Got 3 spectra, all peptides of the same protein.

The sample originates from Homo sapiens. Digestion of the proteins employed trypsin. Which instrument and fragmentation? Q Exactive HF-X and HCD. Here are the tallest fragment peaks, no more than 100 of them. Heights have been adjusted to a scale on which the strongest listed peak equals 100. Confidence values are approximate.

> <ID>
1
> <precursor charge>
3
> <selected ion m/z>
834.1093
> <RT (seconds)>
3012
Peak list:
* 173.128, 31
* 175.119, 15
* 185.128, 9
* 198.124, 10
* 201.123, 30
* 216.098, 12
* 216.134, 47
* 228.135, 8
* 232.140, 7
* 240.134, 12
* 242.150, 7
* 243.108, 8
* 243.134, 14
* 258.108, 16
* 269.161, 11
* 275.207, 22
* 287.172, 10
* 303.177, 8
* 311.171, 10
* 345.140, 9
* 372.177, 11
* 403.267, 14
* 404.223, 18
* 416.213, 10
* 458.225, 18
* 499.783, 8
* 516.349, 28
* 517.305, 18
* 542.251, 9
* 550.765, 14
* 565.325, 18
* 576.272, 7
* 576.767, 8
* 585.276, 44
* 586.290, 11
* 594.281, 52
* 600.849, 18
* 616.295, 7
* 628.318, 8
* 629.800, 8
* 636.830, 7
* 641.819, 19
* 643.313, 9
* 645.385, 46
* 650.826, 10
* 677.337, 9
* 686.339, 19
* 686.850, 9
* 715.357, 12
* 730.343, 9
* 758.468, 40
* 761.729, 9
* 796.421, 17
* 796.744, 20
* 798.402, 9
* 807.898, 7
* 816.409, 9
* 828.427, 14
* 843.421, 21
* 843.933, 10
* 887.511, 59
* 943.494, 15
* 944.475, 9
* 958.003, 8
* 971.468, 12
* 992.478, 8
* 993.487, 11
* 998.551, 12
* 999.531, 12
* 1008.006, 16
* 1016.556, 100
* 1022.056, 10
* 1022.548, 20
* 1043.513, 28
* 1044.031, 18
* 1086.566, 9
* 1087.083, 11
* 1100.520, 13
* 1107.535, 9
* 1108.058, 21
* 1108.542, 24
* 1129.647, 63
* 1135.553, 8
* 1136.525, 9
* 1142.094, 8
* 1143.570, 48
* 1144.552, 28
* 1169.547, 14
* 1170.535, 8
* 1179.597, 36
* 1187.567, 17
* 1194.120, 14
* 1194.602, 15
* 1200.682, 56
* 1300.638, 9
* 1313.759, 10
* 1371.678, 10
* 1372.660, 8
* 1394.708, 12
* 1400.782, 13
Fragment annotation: {"y2": 275.207, "y3": 403.267, "y4": 516.349, "y5": 645.385, "y6": 758.468, "y7": 887.511, "y8": 1016.556, "y9": 1129.647, "y9(2+)": 565.325, "y10": 1200.682, "y10(2+)": 600.849, "y11": 1313.759, "y12": 1400.782, "y16(2+)": 958.003, "y17(2+)": 1022.056, "y18(2+)": 1086.566, "y20(2+)": 1194.120, "b2": 201.123, "b4": 458.225, "b6": 715.357, "b7": 843.421, "b8": 971.468, "b9": 1100.520, "b9(2+)": 550.765, "b10": 1187.567, "b10(2+)": 594.281, "b11": 1300.638, "b11(2+)": 650.826, "b12": 1371.678, "b12(2+)": 686.339, "y8-H2O": 998.551, "y8-NH3": 999.531, "y8-H2O(2+)": 499.783, "y19-NH3(2+)": 1142.094, "b3-H2O": 311.171, "b9-NH3(2+)": 542.251, "b10-H2O": 1169.547, "b10-NH3": 1170.535, "b10-H2O(2+)": 585.276, "b11-H2O(2+)": 641.819, "b12-H2O(2+)": 677.337, "b14-H2O(2+)": 798.402, "a2": 173.128, "precursor-NH3(3+)": 828.427, "int LA": 185.128, "int SQ": 216.098, "int LQ": 242.150, "int LE": 243.134, "int QE": 258.108, "int SQE": 345.140, "int LEE": 372.177, "y17(2+) isotope": 1022.548}
Ranking:
1. ISQEKEQQESLALEELELQKK: secure, 99%
Probably co-isolated: SKAEAESLYQSKYEELQITAGR (3+), giving y1 175.119, b2 216.134, y2 232.140, b3 287.172, y3 303.177, y4 404.223, b4 416.213, y5 517.305, b6 616.295, b8 816.409, b10 1107.535, y10 1179.597

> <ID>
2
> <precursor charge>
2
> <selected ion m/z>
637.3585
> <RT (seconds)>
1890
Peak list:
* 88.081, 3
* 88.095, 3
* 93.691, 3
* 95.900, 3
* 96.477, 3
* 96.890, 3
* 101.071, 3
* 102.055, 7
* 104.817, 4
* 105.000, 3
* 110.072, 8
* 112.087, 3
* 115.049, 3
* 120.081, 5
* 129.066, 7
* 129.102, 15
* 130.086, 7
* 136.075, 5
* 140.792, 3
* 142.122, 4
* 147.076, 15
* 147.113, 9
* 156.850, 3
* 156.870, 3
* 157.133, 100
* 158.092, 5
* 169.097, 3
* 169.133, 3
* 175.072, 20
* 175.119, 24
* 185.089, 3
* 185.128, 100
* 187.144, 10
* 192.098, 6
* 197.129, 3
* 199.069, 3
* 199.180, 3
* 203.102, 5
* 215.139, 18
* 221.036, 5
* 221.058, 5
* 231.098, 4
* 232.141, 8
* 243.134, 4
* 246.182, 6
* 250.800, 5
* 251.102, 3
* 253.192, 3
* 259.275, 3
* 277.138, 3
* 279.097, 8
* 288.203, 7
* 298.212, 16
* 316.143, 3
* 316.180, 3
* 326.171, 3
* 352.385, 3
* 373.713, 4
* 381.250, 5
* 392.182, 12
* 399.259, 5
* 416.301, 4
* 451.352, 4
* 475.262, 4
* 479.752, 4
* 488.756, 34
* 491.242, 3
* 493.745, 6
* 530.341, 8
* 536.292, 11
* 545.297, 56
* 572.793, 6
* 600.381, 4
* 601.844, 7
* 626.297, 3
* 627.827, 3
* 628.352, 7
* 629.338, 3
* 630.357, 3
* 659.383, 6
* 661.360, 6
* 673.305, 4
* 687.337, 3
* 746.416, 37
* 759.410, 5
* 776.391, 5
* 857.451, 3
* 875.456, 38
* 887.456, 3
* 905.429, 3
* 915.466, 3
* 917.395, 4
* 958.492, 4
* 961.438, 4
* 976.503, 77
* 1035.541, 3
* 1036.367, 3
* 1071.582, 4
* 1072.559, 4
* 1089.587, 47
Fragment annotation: {"y1": 175.119, "y2": 288.203, "y3": 416.301, "y4": 530.341, "y5": 659.383, "y6": 746.416, "y6(2+)": 373.713, "y7": 875.456, "y8": 976.503, "y8(2+)": 488.756, "y9": 1089.587, "y9(2+)": 545.297, "y10(2+)": 601.844, "b2": 185.128, "b3": 298.212, "b4": 399.259, "y1-NH3": 158.092, "y7-H2O": 857.451, "y8-H2O": 958.492, "y8-H2O(2+)": 479.752, "y9-H2O": 1071.582, "y9-NH3": 1072.559, "y9-H2O(2+)": 536.292, "b4-H2O": 381.250, "a2": 157.133, "precursor-H2O(2+)": 628.352, "int LT-CO": 187.144, "int LT-H2O": 197.129, "int TE-CO": 203.102, "int LT": 215.139, "int TE": 231.098, "imm E": 102.055, "imm R-NH3": 112.087}
Ranking:
1. AILTESENKLR: secure, 99%

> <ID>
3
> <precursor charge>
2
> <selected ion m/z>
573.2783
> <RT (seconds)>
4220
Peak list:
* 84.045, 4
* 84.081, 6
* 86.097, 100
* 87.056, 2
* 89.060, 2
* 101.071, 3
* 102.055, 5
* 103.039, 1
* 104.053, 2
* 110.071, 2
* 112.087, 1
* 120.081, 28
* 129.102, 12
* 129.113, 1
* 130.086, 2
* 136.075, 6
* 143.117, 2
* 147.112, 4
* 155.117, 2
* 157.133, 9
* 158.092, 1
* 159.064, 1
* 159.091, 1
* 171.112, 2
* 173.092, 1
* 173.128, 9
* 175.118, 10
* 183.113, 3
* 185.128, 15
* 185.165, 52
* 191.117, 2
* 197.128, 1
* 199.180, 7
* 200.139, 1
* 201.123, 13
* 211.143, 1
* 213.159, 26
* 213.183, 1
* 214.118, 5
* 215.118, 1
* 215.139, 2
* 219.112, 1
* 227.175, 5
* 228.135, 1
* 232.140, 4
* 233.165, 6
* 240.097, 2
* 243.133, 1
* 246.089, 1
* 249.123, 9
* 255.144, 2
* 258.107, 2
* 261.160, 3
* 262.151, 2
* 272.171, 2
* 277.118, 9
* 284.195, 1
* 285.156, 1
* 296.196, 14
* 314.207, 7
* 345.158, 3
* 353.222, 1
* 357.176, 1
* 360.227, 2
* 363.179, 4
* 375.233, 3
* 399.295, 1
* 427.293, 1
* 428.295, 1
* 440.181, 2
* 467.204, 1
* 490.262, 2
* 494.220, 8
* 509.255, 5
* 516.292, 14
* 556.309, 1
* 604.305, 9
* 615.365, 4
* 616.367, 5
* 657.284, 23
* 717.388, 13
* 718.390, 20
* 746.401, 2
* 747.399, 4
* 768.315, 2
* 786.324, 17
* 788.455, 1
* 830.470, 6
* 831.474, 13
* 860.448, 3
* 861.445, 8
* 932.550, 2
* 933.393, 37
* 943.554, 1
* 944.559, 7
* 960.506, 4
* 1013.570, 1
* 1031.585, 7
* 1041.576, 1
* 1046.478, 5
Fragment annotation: {"y1": 175.118, "y2": 232.140, "y3": 363.179, "y4": 494.220, "y5": 657.284, "y6": 786.324, "y7": 933.393, "y7(2+)": 467.204, "y8": 1046.478, "b2": 213.159, "b3": 360.227, "y1-NH3": 158.092, "y6-H2O": 768.315, "a2": 185.165, "int LF-CO": 233.165, "int FE-CO": 249.123, "int LF": 261.160, "int FE": 277.118, "int FEY": 440.181, "imm E-H2O": 84.045, "imm L/I": 86.097, "imm E": 102.055, "imm M": 104.053, "imm R-NH3": 112.087, "imm F": 120.081, "imm R": 129.113, "imm Y": 136.075}
Ranking:
1. VLFEYMMGR: secure, 99%
Probably co-isolated: LSLLLNDISR (2+), giving b2 201.123, y2 262.151, b3 314.207, y3 375.233, b4 427.293, y4 490.262, y5 604.305, y6 717.388, y7 830.470, y8 943.554

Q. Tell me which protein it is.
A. Golgin subfamily A member 4 (GOLGA4, Q13439).